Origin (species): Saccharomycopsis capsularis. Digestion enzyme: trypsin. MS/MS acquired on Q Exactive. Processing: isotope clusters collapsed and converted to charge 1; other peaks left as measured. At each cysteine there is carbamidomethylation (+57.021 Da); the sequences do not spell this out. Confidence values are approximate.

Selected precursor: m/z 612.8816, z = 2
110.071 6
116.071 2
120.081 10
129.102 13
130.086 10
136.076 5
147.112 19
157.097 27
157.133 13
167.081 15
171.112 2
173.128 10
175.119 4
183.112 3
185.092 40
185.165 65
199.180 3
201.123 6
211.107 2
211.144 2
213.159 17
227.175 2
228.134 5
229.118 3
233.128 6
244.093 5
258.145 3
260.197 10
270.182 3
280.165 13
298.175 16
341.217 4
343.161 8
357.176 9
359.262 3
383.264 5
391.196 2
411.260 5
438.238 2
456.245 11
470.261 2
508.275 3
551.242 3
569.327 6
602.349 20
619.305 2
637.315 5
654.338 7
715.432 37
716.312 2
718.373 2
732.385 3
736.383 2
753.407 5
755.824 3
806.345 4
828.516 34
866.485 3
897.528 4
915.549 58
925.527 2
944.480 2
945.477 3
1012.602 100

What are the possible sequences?
VLPSIINEVLK - high, 99%

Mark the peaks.
  147.112 y1
  260.197 y2
  359.262 y3
  602.349 y5
  715.432 y6
  828.516 y7
  915.549 y8
  1012.602 y9
  213.159 b2
  129.102 y1-H2O
  130.086 y1-NH3
  185.165 a2
  157.097 PS-CO internal
  167.081 PS-H2O internal
  173.128 SI-CO internal
  183.112 SI-H2O internal
  185.092 PS internal
  199.180 II-CO internal
  201.123 SI internal
  211.107 EV-H2O internal
  211.144 LP internal
  227.175 II internal
  228.134 IN internal
  229.118 EV internal
  244.093 NE internal
  280.165 LPS-H2O internal
  298.175 LPS internal
  341.217 IIN internal
  343.161 NEV internal
  357.176 INE internal
  411.260 LPSI internal
  456.245 INEV internal
  470.261 IINE internal